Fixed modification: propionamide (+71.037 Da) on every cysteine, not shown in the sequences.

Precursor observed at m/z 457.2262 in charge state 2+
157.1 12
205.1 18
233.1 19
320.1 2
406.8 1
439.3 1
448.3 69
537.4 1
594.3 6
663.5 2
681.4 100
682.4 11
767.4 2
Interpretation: TMSGYQVK
Probability correct: 99%
Also possible: none
Formula: C39H64N10O13S; Calculated mass: 912.4375 Da; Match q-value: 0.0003; Source protein: Isoleucine--tRNA ligase (ileS, Q182V2); Position in protein: 74-81; Measured neutral mass: 912.438 Da
Peak labels: 537.4 [y4], 594.3 [y5], 681.4 [y6], 233.1 [b2], 320.1 [b3], 767.4 [b7], 663.5 [y6-H2O], 205.1 [a2], 448.3 [precursor-H2O++], 682.4 [y6 isotope]

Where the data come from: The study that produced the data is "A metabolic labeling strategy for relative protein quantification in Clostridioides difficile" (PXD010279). Sample organism: Clostridioides difficile 630. Digestion was done with trypsin. Tandem mass spectra were obtained on LTQ Orbitrap Velos by means of CID fragmentation. Expect fragment mass errors of up to 0.5 m/z.